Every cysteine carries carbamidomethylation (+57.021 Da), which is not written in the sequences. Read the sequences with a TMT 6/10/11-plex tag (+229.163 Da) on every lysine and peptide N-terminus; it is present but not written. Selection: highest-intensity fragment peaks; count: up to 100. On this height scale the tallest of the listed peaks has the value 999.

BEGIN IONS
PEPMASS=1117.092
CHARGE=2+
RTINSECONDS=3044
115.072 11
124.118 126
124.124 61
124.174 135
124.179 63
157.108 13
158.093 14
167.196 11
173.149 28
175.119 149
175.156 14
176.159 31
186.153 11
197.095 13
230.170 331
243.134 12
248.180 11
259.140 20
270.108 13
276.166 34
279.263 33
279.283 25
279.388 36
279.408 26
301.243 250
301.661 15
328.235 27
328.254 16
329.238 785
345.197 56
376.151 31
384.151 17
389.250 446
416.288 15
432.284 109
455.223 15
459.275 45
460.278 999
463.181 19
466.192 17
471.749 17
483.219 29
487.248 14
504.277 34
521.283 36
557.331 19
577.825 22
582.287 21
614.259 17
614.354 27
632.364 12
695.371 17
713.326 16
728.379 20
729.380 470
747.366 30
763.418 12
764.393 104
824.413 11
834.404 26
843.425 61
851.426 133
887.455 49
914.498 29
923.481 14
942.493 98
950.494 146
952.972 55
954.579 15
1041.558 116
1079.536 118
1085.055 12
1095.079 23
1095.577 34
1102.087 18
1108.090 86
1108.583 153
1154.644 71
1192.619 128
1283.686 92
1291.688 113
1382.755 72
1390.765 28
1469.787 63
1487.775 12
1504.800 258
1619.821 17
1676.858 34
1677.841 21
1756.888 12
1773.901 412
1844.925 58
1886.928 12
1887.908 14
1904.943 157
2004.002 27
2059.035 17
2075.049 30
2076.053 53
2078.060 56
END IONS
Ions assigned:
y1+ +R	175.119
y2+ +T	276.166
y3+ +L	389.250
y4+ +D	504.277
y6+ +PY	764.393
y7+ +S	851.426
y8+ +V	950.494
y9+ +E	1079.536
y10+ +I	1192.619
y11+ +V	1291.688
y12+ +V	1390.765
y13+ +N	1504.800
y14+ +D	1619.821
y15+ +G	1676.858
y16+ +P	1773.901
y16++	887.455
y17+ +M	1904.943
y17++	952.972
b1+ +V	329.238
b2+ +M	460.278
b3+ +P	557.331
b4+ +G	614.354
b5+ +D	729.380
b6+ +N	843.425
b7+ +V	942.493
b8+ +V	1041.558
b9+ +I	1154.644
b10+ +E	1283.686
b11+ +V	1382.755
b12+ +S	1469.787
b15+ +PYD	1844.925
y1-H2O+	157.108
y1-NH3+	158.093
y2-NH3+	259.140
y4-NH3+	487.248
y6-NH3+	747.366
y7-NH3+	834.404
y13-NH3+	1487.775
y16-NH3+	1756.888
y17-H2O+	1886.928
y17-NH3+	1887.908
a1+	301.243
a2+	432.284
a7+	914.498
prec-H2O++	1108.090
prec-NH3++	1108.583
IE internal	243.134
PGD internal	270.108
PYD internal	376.151
PGDN internal	384.151
SPYD internal	463.181
PGDNV internal	483.219
PGDNVV internal	582.287
cleaved tag	230.170
Hits:
* VMPGDNVVIEVSPYDLTR (99%)
Mods: only the fixed ones | Share of listed intensity explained: 83% | Protein: Translation initiation factor IF-1 (infA, A0A6P1ZG19) | Position in protein: 47-64 | Observed mass: 2232.169 Da

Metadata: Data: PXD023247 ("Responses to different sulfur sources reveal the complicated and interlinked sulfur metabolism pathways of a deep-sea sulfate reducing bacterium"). Sample: Oceanidesulfovibrio marinus. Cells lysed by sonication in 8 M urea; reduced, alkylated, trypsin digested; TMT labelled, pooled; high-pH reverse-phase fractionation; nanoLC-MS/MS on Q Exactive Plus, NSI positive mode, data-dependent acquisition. Conditions of this sample: run type: fraction series; strain: CS1; material: cells. Proteins were digested with trypsin. For these measurements the instrument was Q Exactive Plus and fragmentation was done by HCD.